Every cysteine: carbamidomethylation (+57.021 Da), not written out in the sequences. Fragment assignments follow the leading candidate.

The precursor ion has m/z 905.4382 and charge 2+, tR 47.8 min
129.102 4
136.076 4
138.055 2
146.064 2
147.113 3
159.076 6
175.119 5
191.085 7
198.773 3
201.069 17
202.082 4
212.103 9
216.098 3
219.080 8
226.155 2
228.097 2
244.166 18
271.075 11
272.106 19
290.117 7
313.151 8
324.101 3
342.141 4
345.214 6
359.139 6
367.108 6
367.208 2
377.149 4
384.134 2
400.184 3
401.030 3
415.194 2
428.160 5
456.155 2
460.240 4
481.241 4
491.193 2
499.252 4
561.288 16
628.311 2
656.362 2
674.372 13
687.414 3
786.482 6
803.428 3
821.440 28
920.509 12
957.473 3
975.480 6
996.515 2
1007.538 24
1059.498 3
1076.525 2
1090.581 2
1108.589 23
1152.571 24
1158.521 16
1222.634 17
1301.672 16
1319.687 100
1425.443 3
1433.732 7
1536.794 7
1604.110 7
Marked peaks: 147.113: y1 +K, 244.166: y2 +P, 345.214: y3 +T, 460.240: y4 +D, 561.288: y5 +T, 674.372: y6 +L, 821.440: y7 +F, 920.509: y8 +V, 1007.538: y9 +S, 1108.589: y10 +T, 1222.634: y11 +N, 1319.687: y12 +P, 1433.732: y13 +N, 219.080: b2 +MS, 290.117: b3 +A, 377.149: b4 +S, 491.193: b5 +N, 129.102: y1-H2O, 226.155: y2-H2O, 656.362: y6-H2O, 803.428: y7-H2O, 1090.581: y10-H2O, 1301.672: y12-H2O, 201.069: b2-H2O, 272.106: b3-H2O, 359.139: b4-H2O, 191.085: a2, 159.076: internal SA, 202.082: internal SN, 212.103: internal NP, 216.098: internal NT, 313.151: internal PNT, 400.184: internal PNTS, 499.252: internal PNTSV
Top candidate: MSASNPNTSVFLTDTPK
Confidence: almost certain
Not ruled out: n/a
Mods: none | Error: +0.2 ppm | Bonds covered: 15 of 16 | Order not fixed by the main ion series: M1-S2

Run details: Organism of origin: Schistosoma mansoni. The proteins were cleaved with trypsin.